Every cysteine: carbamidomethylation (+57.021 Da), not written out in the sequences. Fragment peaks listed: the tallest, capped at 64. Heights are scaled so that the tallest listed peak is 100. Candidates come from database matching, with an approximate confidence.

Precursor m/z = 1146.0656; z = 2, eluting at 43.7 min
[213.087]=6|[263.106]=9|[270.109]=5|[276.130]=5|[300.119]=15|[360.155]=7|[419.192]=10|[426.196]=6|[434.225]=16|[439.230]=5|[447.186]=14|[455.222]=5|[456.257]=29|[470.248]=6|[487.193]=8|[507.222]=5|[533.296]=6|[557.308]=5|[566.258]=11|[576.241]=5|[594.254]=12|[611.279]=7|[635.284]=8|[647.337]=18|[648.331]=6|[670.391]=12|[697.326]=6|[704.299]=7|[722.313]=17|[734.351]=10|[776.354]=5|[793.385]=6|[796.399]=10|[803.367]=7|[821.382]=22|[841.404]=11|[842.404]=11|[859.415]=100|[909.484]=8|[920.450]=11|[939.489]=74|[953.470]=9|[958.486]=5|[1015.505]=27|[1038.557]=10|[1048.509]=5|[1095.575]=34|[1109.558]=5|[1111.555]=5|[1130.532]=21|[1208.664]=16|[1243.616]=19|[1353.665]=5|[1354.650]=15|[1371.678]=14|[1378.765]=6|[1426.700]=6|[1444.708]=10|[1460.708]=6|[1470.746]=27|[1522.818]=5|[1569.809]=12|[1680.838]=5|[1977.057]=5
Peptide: SPDFFQVVQLDGVPDNVGTEK [secure, 99%]
Mods: none; Formula: C102H155N25O35; Error: +2.1 ppm; Cleavages seen: 14 of 20; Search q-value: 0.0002; From protein: Uncharacterized protein (PMEA_00011972, A0AAU9WTH3); Observed mass: 2290.117 Da; Order not fixed by the main ion series: S1-D3, P14-D15, G18-K21
Fragment ions: {"434.23": "y4", "533.30": "y5 +V", "647.34": "y6 +N", "859.42": "y8 +PD", "958.49": "y9 +V", "1015.51": "y10 +G", "1130.53": "y11 +D", "1243.62": "y12 +L", "1371.68": "y13 +Q", "1470.75": "y14 +V", "1569.81": "y15 +V", "300.12": "b3 +SPD", "447.19": "b4 +F", "594.25": "b5 +F", "722.31": "b6 +Q", "821.38": "b7 +V", "920.45": "b8 +V", "1048.51": "b9 +Q", "841.40": "y8-H2O", "1353.67": "y13-H2O", "1354.65": "y13-NH3", "1680.84": "y16-NH3", "576.24": "b5-H2O", "704.30": "b6-H2O", "803.37": "b7-H2O", "419.19": "a4", "566.26": "a5", "793.39": "a7", "213.09": "PD internal", "360.16": "PDF internal", "426.20": "VPDN internal", "507.22": "PDFF internal", "635.28": "PDFFQ internal", "734.35": "PDFFQV internal", "842.40": "y8-H2O 13C"}

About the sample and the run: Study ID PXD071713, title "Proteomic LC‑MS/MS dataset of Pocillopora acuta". Material from Pocillopora acuta was analysed. Sample conditions: material: whole larvae (pool of 10); time: planula larva. Protease for the digest: trypsin. Note that the data were acquired on Q Exactive HF with HCD fragmentation.